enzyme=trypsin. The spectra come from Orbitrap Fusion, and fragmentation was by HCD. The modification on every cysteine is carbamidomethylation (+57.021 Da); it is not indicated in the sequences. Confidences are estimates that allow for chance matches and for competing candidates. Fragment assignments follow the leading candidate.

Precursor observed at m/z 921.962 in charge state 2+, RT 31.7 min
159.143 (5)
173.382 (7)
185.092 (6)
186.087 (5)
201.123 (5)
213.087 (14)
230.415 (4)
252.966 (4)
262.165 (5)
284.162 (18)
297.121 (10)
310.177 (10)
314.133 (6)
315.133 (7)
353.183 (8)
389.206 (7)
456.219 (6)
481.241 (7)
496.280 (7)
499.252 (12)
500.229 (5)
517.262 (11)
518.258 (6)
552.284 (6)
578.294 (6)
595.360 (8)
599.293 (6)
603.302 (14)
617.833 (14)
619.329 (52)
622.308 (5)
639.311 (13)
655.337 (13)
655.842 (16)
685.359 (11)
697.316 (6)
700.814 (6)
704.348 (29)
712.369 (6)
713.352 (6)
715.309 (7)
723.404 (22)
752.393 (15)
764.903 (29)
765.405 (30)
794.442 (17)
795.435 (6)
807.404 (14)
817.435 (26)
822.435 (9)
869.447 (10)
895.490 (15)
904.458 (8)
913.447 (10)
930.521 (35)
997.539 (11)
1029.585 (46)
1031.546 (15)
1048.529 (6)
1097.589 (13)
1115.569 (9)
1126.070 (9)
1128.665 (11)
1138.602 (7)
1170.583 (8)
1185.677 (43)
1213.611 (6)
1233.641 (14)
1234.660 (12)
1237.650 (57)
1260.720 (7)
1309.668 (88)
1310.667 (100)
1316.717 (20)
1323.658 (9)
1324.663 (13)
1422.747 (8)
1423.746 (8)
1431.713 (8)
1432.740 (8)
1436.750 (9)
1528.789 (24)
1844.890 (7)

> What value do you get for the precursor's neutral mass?
Result 1841.909 Da; calc: (m/z − 1.00728) × 2.

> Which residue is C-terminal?
Arginine [R].

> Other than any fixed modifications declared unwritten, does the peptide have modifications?
No, nothing to report.

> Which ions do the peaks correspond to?
y8 1029.585, y10 1185.677, y7 930.521, y13++ 13C 765.405, y5 704.348, y13++ 764.903, y6 817.435, y13 1528.789, y11 1316.717, y4 603.302, y9 1128.665, precursor-NH3++ 913.447, b3-H2O 297.121, b3 315.133

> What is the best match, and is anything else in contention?
#1 EANPDMGVVLITHYQR (99%)